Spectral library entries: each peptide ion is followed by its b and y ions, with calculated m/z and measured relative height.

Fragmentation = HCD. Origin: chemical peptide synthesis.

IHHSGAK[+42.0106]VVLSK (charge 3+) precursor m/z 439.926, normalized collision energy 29
147.113 47 y1
234.145 98 y2
251.150 18 b2
266.635 12 b5(2+)
302.154 5 b6(2+)
347.229 82 y3
358.239 18 y6(2+)
387.206 100 b7(2+)
388.209 28 b3
436.741 49 b8(2+)
446.297 89 y4
475.241 3 b4
486.275 16 b9(2+)
532.263 13 b5
534.314 30 y10(2+)
545.366 82 y5
602.844 58 y11(2+)
715.471 23 y6
773.405 43 b7
843.530 5 y8
872.474 25 b8
930.562 21 y9
971.542 13 b9

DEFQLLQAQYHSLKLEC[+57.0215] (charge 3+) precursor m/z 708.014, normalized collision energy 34
179.048 51 y1
245.077 100 b2
308.091 11 y2
392.145 19 b3
421.175 7 y3
443.726 4 y7(2+)
520.204 9 b4
525.258 3 y8(2+)
549.270 12 y4
589.287 2 y9(2+)
624.806 12 y10(2+)
633.288 6 b5
662.354 5 y5
688.835 8 y11(2+)
745.377 17 y12(2+)
746.372 7 b6
749.386 10 y6
801.919 12 y13(2+)
865.948 3 y14(2+)
886.445 10 y7
939.483 3 y15(2+)
1049.508 6 y8
1177.567 2 y9
1248.604 2 y10

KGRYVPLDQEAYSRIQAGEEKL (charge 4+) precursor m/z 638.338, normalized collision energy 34
132.102 39 y1
260.197 75 y2
302.682 36 b5(2+)
342.225 7 b3
351.208 96 b6(2+)
389.239 25 y3
407.750 61 b7(2+)
465.264 86 b8(2+)
505.288 14 b4
529.293 46 b9(2+)
555.290 7 b14(3+)
565.812 21 y10(2+)
575.304 14 y5
593.814 29 b10(2+)
604.357 100 b5
617.315 7 y16(3+)
629.333 18 b11(2+)
635.671 4 b16(3+)
646.341 14 y6
647.344 43 y11(2+)
659.350 7 b17(3+)
682.862 61 y12(2+)
701.409 4 b6
747.383 39 y13(2+)
774.399 4 y7
811.413 18 y14(2+)
814.493 25 b7
832.431 7 b14(2+)
868.926 25 y15(2+)
925.468 7 y16(2+)
929.520 46 b8
953.003 7 b16(2+)
1017.032 4 b18(2+)
1057.579 7 b9
1081.553 11 b19(2+)
1130.616 4 y10